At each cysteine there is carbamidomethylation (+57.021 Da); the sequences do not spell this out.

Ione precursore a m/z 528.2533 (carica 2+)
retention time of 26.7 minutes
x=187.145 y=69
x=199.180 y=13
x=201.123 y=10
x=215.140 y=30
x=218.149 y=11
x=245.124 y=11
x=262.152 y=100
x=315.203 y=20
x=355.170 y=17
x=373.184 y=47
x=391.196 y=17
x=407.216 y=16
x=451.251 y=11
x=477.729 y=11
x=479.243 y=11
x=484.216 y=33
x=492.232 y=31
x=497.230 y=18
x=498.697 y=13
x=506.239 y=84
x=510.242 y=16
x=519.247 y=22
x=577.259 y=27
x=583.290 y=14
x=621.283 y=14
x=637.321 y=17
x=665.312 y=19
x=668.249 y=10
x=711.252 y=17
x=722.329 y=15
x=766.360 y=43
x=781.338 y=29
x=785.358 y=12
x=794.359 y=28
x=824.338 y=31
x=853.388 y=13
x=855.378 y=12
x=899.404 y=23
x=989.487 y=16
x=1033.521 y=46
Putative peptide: LSSFEETSR [highly likely]
Chemical formula: C44H70N12O18 | Theoretical neutral mass: 1054.4931 Da | Precursor mass error: -1.0 ppm | Matched intensity: 27% | Bond coverage: 4 of 8 | Measured neutral mass: 1054.492 Da
Ions assigned: b_2+ 201.123, y_2-NH3+ 245.124, y_2+ 262.152, y_4+ 492.232, parent-H2O++ 519.247, y_5+ 621.283, a_7+ 766.360, b_7+ 794.359, y_7+ 855.378

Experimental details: The digesting enzyme was trypsin. Fragmentation by HCD; spectra measured on Q Exactive.